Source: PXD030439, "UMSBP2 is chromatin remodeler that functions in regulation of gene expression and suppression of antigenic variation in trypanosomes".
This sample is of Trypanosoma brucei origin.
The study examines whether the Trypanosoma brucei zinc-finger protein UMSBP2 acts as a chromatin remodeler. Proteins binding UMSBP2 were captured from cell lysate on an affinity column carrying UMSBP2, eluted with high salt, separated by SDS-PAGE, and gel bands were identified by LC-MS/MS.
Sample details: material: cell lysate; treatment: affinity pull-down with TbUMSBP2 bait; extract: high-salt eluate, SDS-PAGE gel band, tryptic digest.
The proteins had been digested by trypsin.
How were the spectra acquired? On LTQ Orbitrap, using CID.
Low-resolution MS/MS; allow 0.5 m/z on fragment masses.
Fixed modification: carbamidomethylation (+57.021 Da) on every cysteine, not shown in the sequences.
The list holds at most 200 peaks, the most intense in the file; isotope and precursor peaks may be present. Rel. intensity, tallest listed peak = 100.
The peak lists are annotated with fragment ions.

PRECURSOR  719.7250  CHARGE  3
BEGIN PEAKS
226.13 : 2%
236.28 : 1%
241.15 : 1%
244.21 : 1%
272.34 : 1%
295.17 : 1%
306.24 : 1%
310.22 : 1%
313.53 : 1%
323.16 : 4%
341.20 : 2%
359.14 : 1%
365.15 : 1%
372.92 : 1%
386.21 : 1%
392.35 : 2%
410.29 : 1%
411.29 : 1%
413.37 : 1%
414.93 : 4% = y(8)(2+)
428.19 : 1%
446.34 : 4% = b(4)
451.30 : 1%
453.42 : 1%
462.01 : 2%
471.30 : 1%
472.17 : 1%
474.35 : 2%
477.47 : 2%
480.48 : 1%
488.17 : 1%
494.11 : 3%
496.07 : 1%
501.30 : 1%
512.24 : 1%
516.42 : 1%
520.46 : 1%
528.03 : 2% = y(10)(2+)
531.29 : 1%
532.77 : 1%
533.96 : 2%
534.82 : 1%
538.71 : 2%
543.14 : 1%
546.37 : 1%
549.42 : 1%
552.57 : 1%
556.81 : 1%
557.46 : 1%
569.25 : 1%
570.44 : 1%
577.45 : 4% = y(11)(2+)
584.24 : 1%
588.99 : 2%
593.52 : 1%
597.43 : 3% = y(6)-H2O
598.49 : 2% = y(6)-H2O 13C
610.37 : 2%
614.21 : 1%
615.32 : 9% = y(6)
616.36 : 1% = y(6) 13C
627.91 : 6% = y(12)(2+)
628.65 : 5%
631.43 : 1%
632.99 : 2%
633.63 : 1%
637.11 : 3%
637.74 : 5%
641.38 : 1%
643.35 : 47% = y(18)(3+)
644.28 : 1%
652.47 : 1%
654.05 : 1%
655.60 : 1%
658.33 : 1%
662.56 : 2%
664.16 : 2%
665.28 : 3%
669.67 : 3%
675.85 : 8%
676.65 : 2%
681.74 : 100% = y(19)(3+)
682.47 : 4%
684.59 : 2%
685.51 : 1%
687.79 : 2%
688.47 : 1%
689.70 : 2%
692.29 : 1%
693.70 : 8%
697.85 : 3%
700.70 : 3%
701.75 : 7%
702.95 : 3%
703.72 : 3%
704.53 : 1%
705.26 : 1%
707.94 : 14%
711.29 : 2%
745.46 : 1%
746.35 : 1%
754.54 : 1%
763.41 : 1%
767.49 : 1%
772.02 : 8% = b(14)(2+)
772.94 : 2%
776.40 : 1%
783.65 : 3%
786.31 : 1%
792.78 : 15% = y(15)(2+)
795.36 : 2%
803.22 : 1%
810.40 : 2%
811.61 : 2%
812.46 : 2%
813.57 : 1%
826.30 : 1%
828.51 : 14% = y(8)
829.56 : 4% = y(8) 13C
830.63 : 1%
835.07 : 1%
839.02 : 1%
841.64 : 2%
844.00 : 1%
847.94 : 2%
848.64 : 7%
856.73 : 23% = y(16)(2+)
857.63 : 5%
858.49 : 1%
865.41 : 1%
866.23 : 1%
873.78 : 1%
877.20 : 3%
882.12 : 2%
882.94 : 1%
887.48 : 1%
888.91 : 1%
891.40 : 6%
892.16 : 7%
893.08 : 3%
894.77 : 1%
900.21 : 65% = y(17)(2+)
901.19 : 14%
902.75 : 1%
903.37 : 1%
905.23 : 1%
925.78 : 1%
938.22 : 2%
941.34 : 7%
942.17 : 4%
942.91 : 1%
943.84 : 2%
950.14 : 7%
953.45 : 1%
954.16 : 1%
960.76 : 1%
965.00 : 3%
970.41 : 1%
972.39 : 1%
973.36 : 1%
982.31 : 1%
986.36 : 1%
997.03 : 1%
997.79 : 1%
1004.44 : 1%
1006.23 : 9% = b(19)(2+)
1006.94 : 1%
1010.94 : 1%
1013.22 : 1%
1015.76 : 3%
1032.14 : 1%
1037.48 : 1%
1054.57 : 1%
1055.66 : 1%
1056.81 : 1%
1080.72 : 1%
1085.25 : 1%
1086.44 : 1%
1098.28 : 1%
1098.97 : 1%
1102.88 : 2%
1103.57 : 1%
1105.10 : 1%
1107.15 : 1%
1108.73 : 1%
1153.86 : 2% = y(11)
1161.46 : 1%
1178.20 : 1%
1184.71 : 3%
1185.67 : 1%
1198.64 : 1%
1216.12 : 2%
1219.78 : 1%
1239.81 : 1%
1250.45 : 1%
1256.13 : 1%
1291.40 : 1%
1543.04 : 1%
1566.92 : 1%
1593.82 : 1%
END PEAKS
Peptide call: DDKSQESLTVLLGRPGSNLK
Posterior probability: 99%
Formula: C91H157N27O33 | Cleavages seen: 11 of 19 | Source protein: Obg-like ATPase 1 (30M24.50, Q586U4) | Location: 7-26 | Taxon: Trypanosoma brucei | Measured neutral mass: 2156.153 Da | Order not fixed by the main ion series: E6-L8, G13-R14, P15-L19